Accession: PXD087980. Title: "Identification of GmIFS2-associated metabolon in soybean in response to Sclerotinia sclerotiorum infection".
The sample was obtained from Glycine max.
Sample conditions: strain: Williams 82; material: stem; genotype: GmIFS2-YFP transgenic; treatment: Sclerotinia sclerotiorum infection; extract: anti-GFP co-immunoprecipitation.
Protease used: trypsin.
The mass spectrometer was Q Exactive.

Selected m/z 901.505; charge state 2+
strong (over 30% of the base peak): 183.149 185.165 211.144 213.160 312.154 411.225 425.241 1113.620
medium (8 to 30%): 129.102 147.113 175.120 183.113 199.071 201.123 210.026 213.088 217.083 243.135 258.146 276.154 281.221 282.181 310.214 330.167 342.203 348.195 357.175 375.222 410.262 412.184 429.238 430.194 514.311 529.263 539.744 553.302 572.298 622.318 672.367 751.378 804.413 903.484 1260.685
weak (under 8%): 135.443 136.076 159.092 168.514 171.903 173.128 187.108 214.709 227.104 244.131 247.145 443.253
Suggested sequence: VLESIFPIVDQSVVEK, 99%
Mods: none
Calculated mass: 1800.9873 Da
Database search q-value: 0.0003
Order taken from the database: V1-L2, F6-I8, Q11-V13
Fragment ions:
y1-H2O	129.10
y1	147.11
internal-SI-CO	173.13
internal-SI-H2O	183.11
internal-PI-CO	183.15
a2	185.17
internal-SV	187.11
internal-ES-H2O	199.07
internal-SI	201.12
internal-PI	211.14
b2	213.16
internal-ES	217.08
internal-LE	243.14
y2-H2O	258.15
y2	276.15
internal-PIV	310.21
internal-LES-H2O	312.15
internal-LES	330.17
b3	342.20
internal-SIF	348.20
y3	375.22
b4-H2O	411.23
internal-PIVD	425.24
b4	429.24
internal-VDQS	430.19
internal-LESI	443.25
internal-PIVDQ	553.30
y7	804.41
y8	903.48
b10	1113.62
y11	1260.69